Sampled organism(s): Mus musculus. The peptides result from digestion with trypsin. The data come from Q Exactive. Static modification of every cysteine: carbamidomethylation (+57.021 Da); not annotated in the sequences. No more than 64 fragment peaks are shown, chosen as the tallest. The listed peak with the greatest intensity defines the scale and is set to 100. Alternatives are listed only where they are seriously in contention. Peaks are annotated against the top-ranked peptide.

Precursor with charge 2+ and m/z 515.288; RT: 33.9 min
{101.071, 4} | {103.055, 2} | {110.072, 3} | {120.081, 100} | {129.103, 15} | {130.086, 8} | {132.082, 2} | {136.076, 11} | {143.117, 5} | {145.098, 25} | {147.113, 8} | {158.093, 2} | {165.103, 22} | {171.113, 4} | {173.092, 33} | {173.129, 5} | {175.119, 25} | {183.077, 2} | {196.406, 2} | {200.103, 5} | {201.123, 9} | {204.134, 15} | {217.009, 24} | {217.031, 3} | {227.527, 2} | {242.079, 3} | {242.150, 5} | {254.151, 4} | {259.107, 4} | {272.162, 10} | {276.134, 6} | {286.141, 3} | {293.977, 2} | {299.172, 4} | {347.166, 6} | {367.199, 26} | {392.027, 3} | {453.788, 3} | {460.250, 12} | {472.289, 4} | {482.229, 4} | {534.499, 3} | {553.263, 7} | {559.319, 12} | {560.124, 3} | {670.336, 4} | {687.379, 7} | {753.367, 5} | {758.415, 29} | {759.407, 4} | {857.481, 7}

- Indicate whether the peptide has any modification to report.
  No.

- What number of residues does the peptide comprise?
  10 residues.

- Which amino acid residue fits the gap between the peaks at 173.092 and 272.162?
  Delta = 99.070; match: valine (V) (residue mass 99.068).

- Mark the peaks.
  173.092,b2
758.415,y7
145.098,a2
175.119,y1
559.319,y5
460.250,y4
272.162,b3
857.481,y8
687.379,y6
347.166,y3
242.150,int(AVA)
101.071,Q immonium
299.172,int(VAQ)
254.151,b3-H2O
286.141,int(IGD)
158.093,y1-NH3

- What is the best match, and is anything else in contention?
  TAVAQVIGDR, almost certain

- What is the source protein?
  N-acylethanolamine-hydrolyzing acid amidase (Naaa, Q9D7V9), residues 67 to 76.